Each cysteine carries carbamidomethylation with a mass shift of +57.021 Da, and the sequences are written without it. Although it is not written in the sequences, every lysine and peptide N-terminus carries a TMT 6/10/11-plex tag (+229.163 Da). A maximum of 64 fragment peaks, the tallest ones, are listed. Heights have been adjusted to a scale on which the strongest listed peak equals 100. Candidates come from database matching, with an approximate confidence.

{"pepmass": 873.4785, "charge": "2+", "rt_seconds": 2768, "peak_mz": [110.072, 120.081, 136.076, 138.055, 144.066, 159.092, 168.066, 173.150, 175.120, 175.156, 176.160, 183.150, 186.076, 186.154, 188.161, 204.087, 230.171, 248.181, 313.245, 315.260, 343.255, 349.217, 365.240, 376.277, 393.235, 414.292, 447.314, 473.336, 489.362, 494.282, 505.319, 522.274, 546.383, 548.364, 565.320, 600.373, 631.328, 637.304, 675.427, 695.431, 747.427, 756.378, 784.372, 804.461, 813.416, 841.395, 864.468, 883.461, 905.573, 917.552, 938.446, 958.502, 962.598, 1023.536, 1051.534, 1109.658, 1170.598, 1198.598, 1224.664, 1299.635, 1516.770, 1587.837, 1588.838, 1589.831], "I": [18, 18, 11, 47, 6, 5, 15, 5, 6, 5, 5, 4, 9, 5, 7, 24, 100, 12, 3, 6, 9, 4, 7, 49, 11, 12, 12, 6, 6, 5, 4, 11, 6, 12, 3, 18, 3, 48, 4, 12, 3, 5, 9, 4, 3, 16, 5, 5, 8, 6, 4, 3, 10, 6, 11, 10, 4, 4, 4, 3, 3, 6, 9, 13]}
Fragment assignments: imm F (120.08) | imm Y (136.08) | intact tag (230.17) | a1 (365.24) | y1 (376.28) | b1 (393.24) | y2 (447.31) | a2 (494.28) | b2 (522.27) | y3 (548.36) | b3 (637.30) | y4 (695.43) | a4 (756.38) | b4 (784.37) | b5 (841.40) | parent-H2O^2+ (864.47) | y6 (905.57) | b6 (938.45) | y7 (962.60) | a7 (1023.54) | b7 (1051.53) | y8 (1109.66) | a8 (1170.60) | b8 (1198.60) | b9 (1299.64)
Sequence: YEDFGPLFTAK
Match confidence: 99%
Runners-up: none in contention
Monoisotopic mass: 1744.9442 Da | Error: -1.0 ppm | Matched intensity: 56% | Cleavages seen: 10 of 10 | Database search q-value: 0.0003 | Organism: Homo sapiens | Order taken from the database: none

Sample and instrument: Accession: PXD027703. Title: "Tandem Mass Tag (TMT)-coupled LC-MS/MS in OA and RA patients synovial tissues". The analysed material came from Homo sapiens. Synovial tissue lysed in SDT buffer (SDS, Tris, DTT), trypsin digestion, TMT labelling, high pH reversed-phase fractionation into fractions, LC-MS/MS on Q Exactive. Sample conditions: run type: fraction series; material: synovial tissue; mixed groups: rheumatoid arthritis pools and osteoarthritis pools; extract: high pH reversed-phase peptide fraction. The enzyme used for digestion was trypsin. Acquisition details: instrument Q Exactive, fragmentation HCD.